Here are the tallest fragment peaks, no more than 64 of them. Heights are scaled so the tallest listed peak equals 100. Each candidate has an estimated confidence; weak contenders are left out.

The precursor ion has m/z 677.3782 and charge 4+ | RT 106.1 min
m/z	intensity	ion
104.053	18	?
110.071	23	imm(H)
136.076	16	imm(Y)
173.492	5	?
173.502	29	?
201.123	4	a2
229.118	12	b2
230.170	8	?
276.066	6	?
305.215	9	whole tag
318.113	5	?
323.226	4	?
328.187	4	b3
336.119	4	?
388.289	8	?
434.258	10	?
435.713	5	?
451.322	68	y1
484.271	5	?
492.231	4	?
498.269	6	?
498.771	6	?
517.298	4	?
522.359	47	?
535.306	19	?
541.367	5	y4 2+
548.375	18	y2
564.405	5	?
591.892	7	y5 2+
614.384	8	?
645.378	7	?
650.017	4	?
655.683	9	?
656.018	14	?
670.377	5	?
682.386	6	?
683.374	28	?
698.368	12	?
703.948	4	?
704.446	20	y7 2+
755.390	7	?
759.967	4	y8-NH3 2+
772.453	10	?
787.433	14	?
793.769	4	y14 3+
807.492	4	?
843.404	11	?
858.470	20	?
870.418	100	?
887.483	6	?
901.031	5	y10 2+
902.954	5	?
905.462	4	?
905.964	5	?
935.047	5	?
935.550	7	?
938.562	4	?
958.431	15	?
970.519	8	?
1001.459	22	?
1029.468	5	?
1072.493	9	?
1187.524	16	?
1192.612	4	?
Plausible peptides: {"LDVYTQWHQQPQTTK(+304.21)PK(+304.21)": 0.99}
Theoretical neutral mass: 2705.4786 Da
Mass error: +1.9 ppm
Share of listed intensity explained: 26%
Cleavages seen: 8 of 16
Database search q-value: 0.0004
Source protein: Palladin (Palld, Q9ET54)
Protein positions: 1348-1364
Protein's organism: Mus musculus
Observed mass: 2705.484 Da
Residues whose order the peaks leave open: L1-D2, Y4-W7, H8-Q10, P11-Q12, T14-K15

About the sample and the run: The material is from Mus musculus. Cells lysed in 2% SDS/TCEP buffer with protease and phosphatase inhibitors, boiled, clarified; protein digested and analysed by LC-MS/MS on an Orbitrap Fusion, likely isobaric-labelled multiplexes with peptide fractions. Digestion enzyme: trypsin. Spectra were acquired by HCD fragmentation; the instrument was Orbitrap Fusion.